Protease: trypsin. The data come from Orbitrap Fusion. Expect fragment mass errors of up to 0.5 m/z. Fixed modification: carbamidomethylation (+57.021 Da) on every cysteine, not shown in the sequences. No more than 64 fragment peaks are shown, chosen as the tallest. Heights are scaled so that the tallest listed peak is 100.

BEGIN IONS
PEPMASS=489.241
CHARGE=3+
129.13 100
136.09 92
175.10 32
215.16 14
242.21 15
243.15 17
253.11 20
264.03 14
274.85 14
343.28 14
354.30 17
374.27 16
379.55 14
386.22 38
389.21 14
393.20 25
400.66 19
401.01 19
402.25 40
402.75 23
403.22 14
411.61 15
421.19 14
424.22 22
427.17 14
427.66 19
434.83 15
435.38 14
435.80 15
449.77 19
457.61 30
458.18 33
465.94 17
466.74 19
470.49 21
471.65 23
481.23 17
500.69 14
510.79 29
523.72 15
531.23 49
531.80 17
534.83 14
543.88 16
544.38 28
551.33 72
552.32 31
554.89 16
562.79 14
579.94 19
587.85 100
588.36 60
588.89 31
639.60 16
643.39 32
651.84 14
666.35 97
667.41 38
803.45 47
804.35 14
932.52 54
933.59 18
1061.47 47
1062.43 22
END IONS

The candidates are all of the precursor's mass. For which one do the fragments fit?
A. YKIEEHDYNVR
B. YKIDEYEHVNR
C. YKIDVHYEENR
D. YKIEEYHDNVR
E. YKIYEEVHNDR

The answer is A. b and y ions matched to peaks: 13 for A, 7 for B, 7 for C, 9 for D and 9 for E.

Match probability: 0.99
Fragment annotation: 587.85 [y(9)++], 666.35 [y(5)], 136.09 [imm Y], 551.33 [y(4)], 932.52 [y(7)], 531.23 [y(8)++], 1061.47 [y(8)], 803.45 [y(6)], 402.25 [y(6)++], 667.41 [y(5) 13C], 458.18 [b(7)++], 175.10 [y(1)], 552.32 [y(4) 13C], 1062.43 [y(8) 13C], 401.01 [b(6)++], 466.74 [y(7)++], 933.59 [y(7) 13C], 804.35 [y(6) 13C], 651.84 [y(10)++]